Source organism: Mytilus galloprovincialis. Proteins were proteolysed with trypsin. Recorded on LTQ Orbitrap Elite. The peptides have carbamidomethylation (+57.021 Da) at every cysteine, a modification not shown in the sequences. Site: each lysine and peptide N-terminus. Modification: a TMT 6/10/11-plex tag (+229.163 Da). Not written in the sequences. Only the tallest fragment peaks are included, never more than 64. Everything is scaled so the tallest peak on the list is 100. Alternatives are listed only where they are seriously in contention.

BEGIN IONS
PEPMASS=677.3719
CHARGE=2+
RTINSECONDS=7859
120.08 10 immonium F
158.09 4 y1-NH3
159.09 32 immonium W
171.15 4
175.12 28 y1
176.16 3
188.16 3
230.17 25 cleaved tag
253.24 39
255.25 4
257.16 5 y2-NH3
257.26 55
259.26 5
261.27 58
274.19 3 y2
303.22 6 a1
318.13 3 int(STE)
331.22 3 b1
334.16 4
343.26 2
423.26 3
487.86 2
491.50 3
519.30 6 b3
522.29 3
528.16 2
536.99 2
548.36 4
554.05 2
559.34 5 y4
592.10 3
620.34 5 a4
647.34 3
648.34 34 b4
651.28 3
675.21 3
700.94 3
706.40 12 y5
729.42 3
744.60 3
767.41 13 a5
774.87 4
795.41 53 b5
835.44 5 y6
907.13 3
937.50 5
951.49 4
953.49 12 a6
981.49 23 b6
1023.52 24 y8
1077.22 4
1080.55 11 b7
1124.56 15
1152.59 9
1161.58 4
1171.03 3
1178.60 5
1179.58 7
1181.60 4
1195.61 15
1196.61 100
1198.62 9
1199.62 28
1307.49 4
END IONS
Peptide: TSTEFWVVR (99%)
Modifications: only the fixed ones | Molecular formula: C60[13C]4H97N14[15N]O17 | Monoisotopic mass: 1352.7291 Da | Explained intensity: 42% | Backbone bonds with an ion: 7 of 8 | Taxon: Mytilus galloprovincialis | Specificity: one end was not made by the enzyme | Stretches of unproven order: S2-T3